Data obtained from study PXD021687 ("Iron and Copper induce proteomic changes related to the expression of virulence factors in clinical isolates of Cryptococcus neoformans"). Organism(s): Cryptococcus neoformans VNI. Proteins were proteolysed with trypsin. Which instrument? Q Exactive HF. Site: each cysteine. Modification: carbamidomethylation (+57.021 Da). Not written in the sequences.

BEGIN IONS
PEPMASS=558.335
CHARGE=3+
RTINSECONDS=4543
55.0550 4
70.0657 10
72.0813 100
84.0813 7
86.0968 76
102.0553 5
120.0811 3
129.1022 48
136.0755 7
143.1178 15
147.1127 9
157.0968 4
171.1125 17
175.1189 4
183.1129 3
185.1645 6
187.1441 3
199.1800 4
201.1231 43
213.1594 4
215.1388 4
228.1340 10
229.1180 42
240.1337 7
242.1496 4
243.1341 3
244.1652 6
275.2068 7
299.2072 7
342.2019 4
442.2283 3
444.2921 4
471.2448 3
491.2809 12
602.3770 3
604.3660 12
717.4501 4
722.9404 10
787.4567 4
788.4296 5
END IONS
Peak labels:
  147.1127 y1
  275.2068 y2
  491.2809 y4
  604.3660 y5
  717.4501 y6
  722.9404 y12 2+
  787.4567 y13 2+
  229.1180 b2
  342.2019 b3
  471.2448 b4
  129.1022 y1-H2O
  201.1231 a2
  215.1388 internal EL-CO
  243.1341 internal EL
  70.0657 imm P
  72.0813 imm V
  84.0813 imm K-NH3
  86.0968 imm L/I
  102.0553 imm E
  120.0811 imm F
Top candidate: VELEKPFILLSEKK
How sure: 99%
Formula: C79H133N17O22
From protein: Hsp60-like protein (CNAG_03891, J9VJ21)
Taxon: Cryptococcus neoformans
Order not shown by the fragments: K5-I8, S11-E12